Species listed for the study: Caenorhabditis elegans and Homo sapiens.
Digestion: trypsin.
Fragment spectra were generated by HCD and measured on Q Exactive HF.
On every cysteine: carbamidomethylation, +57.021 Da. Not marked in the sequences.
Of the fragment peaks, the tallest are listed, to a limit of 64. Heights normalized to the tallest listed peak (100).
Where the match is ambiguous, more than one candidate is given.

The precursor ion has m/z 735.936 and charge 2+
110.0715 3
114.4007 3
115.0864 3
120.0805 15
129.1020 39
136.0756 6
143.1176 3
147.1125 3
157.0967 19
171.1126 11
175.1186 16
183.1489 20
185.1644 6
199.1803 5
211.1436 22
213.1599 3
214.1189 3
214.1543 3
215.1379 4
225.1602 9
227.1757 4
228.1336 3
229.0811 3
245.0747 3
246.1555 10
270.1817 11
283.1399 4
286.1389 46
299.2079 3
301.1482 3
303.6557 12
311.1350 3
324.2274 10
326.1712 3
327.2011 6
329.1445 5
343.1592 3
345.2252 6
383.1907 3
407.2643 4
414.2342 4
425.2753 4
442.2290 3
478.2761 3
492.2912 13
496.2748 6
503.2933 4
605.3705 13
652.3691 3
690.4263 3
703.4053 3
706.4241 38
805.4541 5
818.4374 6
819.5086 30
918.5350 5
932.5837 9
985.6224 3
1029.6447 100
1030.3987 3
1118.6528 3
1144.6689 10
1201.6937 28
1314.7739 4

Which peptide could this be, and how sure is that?
GVIGDPLLTLFVAR (prob. 99%)

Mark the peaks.
  120.0805 immonium F
  129.1020 a2
  143.1176 int IG-CO
  157.0967 b2
  171.1126 int IG
  175.1186 y1
  183.1489 int PL-CO
  185.1644 int VI-CO
  199.1803 int LL-CO
  211.1436 int PL
  213.1599 int VI
  215.1379 int LT
  227.1757 int LL
  246.1555 y2
  270.1817 b3
  286.1389 int IGD
  299.2079 a4
  324.2274 int PLL
  326.1712 int DPL
  327.2011 b4
  345.2252 y3
  383.1907 int IGDP
  414.2342 a5
  425.2753 int PLLT
  442.2290 b5
  492.2912 y4
  605.3705 y5
  652.3691 b7
  706.4241 y6
  819.5086 y7
  932.5837 y8
  1029.6447 y9
  1144.6689 y10
  1201.6937 y11
  1314.7739 y12

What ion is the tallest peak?
m/z 1029.6447: y9, the last 9 residues (PLLTLFVAR), charge 1+.